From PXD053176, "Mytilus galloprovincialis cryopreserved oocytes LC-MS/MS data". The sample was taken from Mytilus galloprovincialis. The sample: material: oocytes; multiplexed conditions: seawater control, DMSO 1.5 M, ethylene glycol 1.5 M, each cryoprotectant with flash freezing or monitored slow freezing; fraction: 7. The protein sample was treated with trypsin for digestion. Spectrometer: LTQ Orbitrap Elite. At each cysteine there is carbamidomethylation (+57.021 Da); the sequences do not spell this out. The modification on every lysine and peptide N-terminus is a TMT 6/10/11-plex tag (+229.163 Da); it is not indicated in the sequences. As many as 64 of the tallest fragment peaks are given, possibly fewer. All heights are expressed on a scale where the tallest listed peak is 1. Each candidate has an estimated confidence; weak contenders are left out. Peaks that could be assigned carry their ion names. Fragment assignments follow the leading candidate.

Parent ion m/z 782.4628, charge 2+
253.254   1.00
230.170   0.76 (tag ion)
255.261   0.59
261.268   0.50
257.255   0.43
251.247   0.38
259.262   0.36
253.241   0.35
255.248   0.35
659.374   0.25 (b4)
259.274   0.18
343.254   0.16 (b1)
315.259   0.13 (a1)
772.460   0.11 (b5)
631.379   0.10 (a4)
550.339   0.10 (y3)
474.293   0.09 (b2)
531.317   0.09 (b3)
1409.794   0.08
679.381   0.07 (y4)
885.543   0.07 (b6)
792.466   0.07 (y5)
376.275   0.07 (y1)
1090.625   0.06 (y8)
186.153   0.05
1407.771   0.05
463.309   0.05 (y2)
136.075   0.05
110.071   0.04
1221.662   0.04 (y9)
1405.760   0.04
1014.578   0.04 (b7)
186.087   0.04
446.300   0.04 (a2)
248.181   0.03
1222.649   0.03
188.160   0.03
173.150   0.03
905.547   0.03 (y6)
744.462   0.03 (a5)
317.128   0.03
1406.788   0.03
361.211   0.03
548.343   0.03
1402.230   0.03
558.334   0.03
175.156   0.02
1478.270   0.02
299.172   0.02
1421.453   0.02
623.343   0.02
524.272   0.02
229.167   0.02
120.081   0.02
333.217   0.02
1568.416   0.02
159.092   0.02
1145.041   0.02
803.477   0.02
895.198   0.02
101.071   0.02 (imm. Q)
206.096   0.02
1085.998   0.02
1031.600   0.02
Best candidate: LMGQILESSK (very strong, 99%)
PTMs: only the fixed ones | Molecular formula: C63[13C]8H124N14[15N]2O20S | Intensity explained: 32% | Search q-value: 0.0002